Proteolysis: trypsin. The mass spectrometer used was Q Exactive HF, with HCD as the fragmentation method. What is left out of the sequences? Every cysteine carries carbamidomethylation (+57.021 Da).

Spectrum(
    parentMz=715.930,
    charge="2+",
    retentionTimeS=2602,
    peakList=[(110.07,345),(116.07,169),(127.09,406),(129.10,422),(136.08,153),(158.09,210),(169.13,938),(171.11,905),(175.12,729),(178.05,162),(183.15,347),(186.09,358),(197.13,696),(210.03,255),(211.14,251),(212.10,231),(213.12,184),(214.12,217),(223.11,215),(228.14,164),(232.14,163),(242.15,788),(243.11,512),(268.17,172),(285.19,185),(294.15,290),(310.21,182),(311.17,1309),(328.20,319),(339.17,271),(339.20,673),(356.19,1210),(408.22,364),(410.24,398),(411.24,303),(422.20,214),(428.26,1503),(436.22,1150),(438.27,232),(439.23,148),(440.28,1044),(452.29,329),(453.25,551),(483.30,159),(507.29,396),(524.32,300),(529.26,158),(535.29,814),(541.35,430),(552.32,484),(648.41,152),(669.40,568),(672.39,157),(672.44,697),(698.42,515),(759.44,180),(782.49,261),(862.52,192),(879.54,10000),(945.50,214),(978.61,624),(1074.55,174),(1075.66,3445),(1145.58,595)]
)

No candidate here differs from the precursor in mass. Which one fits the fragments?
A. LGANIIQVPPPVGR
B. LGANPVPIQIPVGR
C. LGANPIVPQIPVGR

B, peptide LGANPVPIQIPVGR. Count the b and y ions that match: 7 for A, 15 for B and 11 for C.

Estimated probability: 0.99
Fragment assignments: 175.12 [y1], 232.14 [y2], 428.26 [y4], 541.35 [y5], 669.40 [y6], 782.49 [y7], 879.54 [y8], 440.28 [y8^2+], 978.61 [y9], 1075.66 [y10], 171.11 [b2], 242.15 [b3], 356.19 [b4], 453.25 [b5], 552.32 [b6], 158.09 [y1-NH3], 411.24 [y4-NH3], 524.32 [y5-NH3], 862.52 [y8-NH3], 339.17 [b4-NH3], 436.22 [b5-NH3], 535.29 [b6-NH3], 328.20 [a4], 169.13 [PV-CO internal], 183.15 [PI-CO internal], 186.09 [AN internal], 197.13 [PV internal], 211.14 [PI internal], 212.10 [NP internal], 243.11 [GAN internal], 310.21 [VPI internal], 311.17 [NPV internal], 339.20 [PIQ internal], 408.22 [NPVP internal], 438.27 [VPIQ internal], 452.29 [PIQI internal], 648.41 [PVPIQI internal]